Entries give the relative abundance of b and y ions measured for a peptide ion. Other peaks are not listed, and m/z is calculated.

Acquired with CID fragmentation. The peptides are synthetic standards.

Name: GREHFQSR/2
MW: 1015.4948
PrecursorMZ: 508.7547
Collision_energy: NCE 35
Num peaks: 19
175.119 15 y_1
214.130 11 b_2
240.619 2 b_4++
262.151 12 y_2
269.143 2 y_4++
314.154 3 b_5++
337.672 18 y_5++
343.172 16 b_3
378.183 34 b_6++
390.210 15 y_3
402.193 18 y_6++
421.699 14 b_7++
480.231 100 b_4
537.278 32 y_4
627.300 19 b_5
674.337 50 y_5
755.358 24 b_6
803.379 45 y_6
842.390 19 b_7

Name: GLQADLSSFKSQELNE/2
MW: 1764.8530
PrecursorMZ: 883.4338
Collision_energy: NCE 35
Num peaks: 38
262.103 12 y_2
299.171 3 b_3
370.208 7 b_4
375.187 12 y_3
485.235 12 b_5
497.746 4 y_8++
504.230 13 y_4
524.277 1 b_10++
541.262 3 y_9++
567.793 5 b_11++
584.778 3 y_10++
598.320 40 b_6
631.822 3 b_12++
632.289 13 y_5
641.320 5 y_11++
685.352 42 b_7
696.344 36 b_13++
698.833 2 y_12++
719.321 24 y_6
734.352 7 y_13++
752.886 59 b_14++
772.384 20 b_8
798.381 21 y_14++
809.907 77 b_15++
847.416 82 y_7
854.923 27 y_15++
919.452 45 b_9
994.484 46 y_8
1047.547 30 b_10
1081.516 70 y_9
1134.579 24 b_11
1168.548 73 y_10
1262.638 47 b_12
1281.632 24 y_11
1391.680 54 b_13
1396.659 12 y_12
1467.696 13 y_13
1504.764 100 b_14

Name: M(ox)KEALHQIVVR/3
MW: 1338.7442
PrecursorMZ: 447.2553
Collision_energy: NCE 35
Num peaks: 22
175.119 11 y_1
274.187 15 y_2
276.138 11 b_2
307.703 4 y_5++
363.684 61 b_6++
373.256 54 y_3
376.232 59 y_6++
405.180 20 b_3
427.713 89 b_7++
432.774 22 y_7++
468.293 33 y_8++
476.217 4 b_4
484.255 22 b_8++
486.340 98 y_4
532.814 70 y_9++
533.789 50 b_9++
583.324 13 b_10++
589.301 28 b_5
596.862 20 y_10++
614.398 100 y_5
726.360 24 b_6
751.457 7 y_6

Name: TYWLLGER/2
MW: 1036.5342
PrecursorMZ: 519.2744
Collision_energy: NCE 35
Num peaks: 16
175.119 6 y_1
237.637 6 y_4++
265.118 27 b_2
294.179 2 y_5++
304.162 4 y_2
361.183 41 y_3
387.219 10 y_6++
451.198 19 b_3
468.751 5 y_7++
474.267 31 y_4
564.282 17 b_4
587.351 22 y_5
677.366 22 b_5
734.387 3 b_6
773.430 100 y_6
863.430 4 b_7